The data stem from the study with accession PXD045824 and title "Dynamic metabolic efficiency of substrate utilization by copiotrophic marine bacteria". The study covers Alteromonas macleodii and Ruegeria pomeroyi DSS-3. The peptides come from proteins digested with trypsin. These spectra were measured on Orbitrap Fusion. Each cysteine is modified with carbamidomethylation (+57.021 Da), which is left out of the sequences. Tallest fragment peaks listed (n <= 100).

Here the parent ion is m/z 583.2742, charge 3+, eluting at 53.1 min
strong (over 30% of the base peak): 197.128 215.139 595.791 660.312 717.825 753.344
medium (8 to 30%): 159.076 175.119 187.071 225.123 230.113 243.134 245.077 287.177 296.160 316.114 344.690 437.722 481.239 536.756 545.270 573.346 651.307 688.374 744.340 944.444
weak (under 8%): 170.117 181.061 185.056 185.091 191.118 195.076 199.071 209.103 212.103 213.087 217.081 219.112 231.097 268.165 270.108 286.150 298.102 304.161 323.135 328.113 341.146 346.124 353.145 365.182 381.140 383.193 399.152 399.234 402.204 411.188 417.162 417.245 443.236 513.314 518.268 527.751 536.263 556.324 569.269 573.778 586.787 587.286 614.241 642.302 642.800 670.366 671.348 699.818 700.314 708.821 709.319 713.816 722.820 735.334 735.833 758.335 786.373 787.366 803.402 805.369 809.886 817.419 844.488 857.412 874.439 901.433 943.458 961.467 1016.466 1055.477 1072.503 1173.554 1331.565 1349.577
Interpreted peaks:
159.076 SA internal
175.119 y(1)
187.071 AD internal
212.103 TQ-H2O internal
213.087 ET-H2O internal
215.139 a(2)
217.081 DE-CO internal
225.123 b(2)-H2O
230.113 TQ internal
231.097 ET internal
243.134 b(2)
245.077 DE internal
286.150 y(2)-H2O
287.177 y(4)^2
296.160 b(3)-H2O
298.102 ADE-H2O internal
304.161 y(2)
316.114 ADE internal
328.113 DET-H2O internal
344.690 y(5)^2
346.124 DET internal
399.234 LRE internal
402.204 y(6)^2
411.188 b(4)-H2O
417.162 ADET internal
437.722 y(7)^2
443.236 y(3)-NH3
481.239 y(8)^2
536.263 y(9)-H2O^2
536.756 y(9)-NH3^2
545.270 y(9)^2
556.324 y(4)-NH3
573.346 y(4)
586.787 y(10)-H2O^2
587.286 y(10)-H2O^2 M+1
595.791 y(10)^2
651.307 y(11)-H2O^2
660.312 y(11)^2
670.366 y(5)-H2O
671.348 y(5)-NH3
688.374 y(5)
708.821 y(12)-H2O^2
709.319 y(12)-NH3^2
717.825 y(12)^2
744.340 y(13)-H2O^2
753.344 y(13)^2
786.373 y(6)-NH3
803.402 y(6)
809.886 y(14)^2
857.412 y(7)-NH3
874.439 y(7)
943.458 y(8)-H2O
944.444 y(8)-NH3
961.467 y(8)
1072.503 y(9)-NH3
1173.554 y(10)-NH3
Rank 1: EIADETQSADDLRER - 0.99
Calculated monoisotopic mass: 1746.8020 Da
Precursor error: -0.7 ppm
Matched intensity: 83%
Cleavages seen: 13 of 14
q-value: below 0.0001
Neutral mass: 1746.801 Da
Stretches of unproven order: L12-R13